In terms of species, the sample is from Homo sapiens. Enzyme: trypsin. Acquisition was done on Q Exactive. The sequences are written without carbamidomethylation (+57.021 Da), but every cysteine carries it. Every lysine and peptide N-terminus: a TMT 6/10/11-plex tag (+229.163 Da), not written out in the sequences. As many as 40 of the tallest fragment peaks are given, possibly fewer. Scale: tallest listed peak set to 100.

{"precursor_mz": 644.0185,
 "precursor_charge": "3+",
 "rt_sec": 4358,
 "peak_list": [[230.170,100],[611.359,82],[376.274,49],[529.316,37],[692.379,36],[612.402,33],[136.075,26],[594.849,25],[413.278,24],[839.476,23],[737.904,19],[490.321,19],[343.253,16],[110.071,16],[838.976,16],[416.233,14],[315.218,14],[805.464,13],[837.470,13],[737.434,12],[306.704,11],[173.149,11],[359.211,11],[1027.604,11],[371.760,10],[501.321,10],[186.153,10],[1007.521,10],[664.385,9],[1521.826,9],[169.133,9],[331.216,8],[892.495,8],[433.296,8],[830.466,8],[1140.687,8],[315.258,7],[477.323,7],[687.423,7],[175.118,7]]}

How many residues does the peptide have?
Length: 12 residues.

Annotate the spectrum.
376.274,y1
315.218,y3++
371.760,y4++
359.211,b1
416.233,b2
529.316,b3
692.379,b4
805.464,b5
892.495,b6
1007.521,b7
612.402,y3-NH3
306.704,y3-NH3++
413.278,y5-H3PO4++
1027.604,y7-H3PO4
1140.687,y8-H3PO4
737.434,y11-H3PO4++
331.216,a1
501.321,a3
664.385,a4
611.359,precursor-H3PO4+++
136.075,imm. Y
230.170,tag ion

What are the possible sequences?
EGLYLSDT[Phospho]LPRK
Reliability: 99%

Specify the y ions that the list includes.
y1, y3 and y4.

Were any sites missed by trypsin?
No cut occurred after R11, so the count is 1.